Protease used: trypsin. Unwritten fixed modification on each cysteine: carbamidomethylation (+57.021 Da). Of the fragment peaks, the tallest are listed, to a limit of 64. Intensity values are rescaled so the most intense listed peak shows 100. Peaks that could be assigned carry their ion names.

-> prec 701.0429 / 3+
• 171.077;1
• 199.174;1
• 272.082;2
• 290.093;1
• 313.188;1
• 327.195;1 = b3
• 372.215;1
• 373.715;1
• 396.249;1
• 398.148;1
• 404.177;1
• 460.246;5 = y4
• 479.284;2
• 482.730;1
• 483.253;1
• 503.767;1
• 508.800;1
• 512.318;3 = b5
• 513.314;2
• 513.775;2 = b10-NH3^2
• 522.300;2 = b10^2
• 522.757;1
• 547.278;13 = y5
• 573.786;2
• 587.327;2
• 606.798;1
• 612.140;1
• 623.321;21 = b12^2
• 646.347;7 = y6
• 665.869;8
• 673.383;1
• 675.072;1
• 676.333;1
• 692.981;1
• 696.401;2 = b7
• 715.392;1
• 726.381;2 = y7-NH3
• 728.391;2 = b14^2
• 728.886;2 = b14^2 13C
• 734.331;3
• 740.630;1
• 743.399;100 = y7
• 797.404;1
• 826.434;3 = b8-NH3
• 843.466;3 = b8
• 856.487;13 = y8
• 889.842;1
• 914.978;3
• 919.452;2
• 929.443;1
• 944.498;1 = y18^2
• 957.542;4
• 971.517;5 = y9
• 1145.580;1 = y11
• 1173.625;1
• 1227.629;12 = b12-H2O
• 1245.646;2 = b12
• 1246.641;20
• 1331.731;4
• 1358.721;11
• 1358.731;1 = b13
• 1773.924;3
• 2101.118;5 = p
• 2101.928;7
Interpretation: VNIGKPSFISSDIPVSGEVR
How sure: high
Modifications: none
Calculated mass: 2100.1215 Da
Bonds covered: 13 of 19
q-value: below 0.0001
Neutral mass: 2100.107 Da
Residues the ladder does not order: V1-N2, G4-K5, P6-S7, G17-R20